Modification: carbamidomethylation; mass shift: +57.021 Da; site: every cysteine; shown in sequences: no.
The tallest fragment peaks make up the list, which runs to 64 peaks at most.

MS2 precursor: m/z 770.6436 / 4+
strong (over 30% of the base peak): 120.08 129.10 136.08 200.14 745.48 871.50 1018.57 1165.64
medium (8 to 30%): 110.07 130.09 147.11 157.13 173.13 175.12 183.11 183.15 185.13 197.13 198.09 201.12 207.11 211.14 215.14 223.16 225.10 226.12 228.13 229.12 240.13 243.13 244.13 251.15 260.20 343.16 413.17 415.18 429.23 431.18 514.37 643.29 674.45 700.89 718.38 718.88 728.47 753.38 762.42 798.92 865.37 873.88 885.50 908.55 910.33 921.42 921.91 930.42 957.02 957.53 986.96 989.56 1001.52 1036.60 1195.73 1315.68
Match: unassigned
Measured neutral mass: 3078.545 Da

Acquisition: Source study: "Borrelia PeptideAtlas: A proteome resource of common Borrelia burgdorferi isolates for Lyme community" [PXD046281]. Species sampled: Borreliella burgdorferi.